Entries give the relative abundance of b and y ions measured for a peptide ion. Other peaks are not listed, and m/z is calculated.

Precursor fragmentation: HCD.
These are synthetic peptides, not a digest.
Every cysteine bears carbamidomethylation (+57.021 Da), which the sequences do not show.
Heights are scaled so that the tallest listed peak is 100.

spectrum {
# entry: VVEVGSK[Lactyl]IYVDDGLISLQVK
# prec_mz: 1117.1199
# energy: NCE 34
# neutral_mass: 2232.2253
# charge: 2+
mz	relative abundance	assignment
147.113	27	y1
199.144	99	b2
246.181	25	y2
328.187	97	b3
374.240	23	y3
427.255	13	b4
487.324	29	y4
544.303	12	y10^2+
574.356	100	y5
687.440	41	y6
771.425	17	b7
857.545	55	y8
972.572	23	y9
1087.599	37	y10
1186.668	41	y11
1349.731	66	y12
1462.815	27	y13
}

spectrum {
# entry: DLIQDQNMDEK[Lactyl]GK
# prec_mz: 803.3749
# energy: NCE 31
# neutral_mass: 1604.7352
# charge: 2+
mz	relative abundance	assignment
147.113	9	y1
204.134	42	y2
229.118	100	b2
342.202	27	b3
404.250	29	y3
470.261	3	b4
511.235	1	y8^2+
533.293	24	y4
568.748	1	y9^2+
585.288	3	b5
632.777	2	y10^2+
648.320	32	y5
689.319	3	y11^2+
730.322	1	b12^2+
779.360	17	y6
827.389	1	b7
893.403	28	y7
958.430	1	b8
1021.462	15	y8
1073.457	1	b9
1136.489	54	y9
1202.499	1	b10
1264.547	23	y10
1377.631	4	y11
1402.615	1	b11
}

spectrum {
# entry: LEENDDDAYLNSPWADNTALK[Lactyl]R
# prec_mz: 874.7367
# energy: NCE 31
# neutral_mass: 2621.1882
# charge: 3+
mz	relative abundance	assignment
175.119	58	y1
243.134	53	b2
372.177	14	b3
375.235	41	y2
445.241	8	y7^2+
486.219	13	b4
488.319	52	y3
559.356	36	y4
601.246	11	b5
622.325	100	y10^2+
660.404	17	y5
665.841	21	y11^2+
716.273	9	b6
774.447	40	y6
831.300	13	b7
889.474	85	y7
902.337	10	b8
960.511	77	y8
1065.401	23	b9
1146.590	41	y9
1178.485	4	b10
1243.643	67	y10
1330.675	19	y11
1379.560	5	b12
1444.718	11	y12
1557.802	2	y13
}

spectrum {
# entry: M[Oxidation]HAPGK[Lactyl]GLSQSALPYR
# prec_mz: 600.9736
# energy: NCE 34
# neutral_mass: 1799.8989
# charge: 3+
mz	relative abundance	assignment
175.119	29	y1
218.121	6	y3^2+
227.099	1	b4^2+
274.663	1	y4^2+
285.102	27	b2
338.182	7	y2
355.668	9	b6^2+
356.139	49	b3
384.179	22	b7^2+
417.727	2	y7^2+
435.235	83	y3
440.721	7	b8^2+
461.243	1	y8^2+
484.237	6	b9^2+
510.213	4	b5
548.266	1	b10^2+
548.319	38	y4
591.782	2	b11^2+
619.356	45	y5
706.388	100	y6
710.329	17	b6
723.391	7	y13^2+
767.350	58	b7
834.447	40	y7
880.435	18	b8
921.479	57	y8
967.467	5	b9
1034.563	3	y9
1091.584	9	y10
1095.525	1	b10
1253.594	1	b12
}

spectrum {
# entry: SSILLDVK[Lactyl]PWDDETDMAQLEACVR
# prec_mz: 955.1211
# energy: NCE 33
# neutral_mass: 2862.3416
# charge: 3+
mz	relative abundance	assignment
175.071	5	b2
175.119	58	y1
274.187	30	y2
288.155	100	b3
401.239	76	b4
514.324	26	b5
629.350	42	b6
728.419	28	b7
928.535	24	b8
}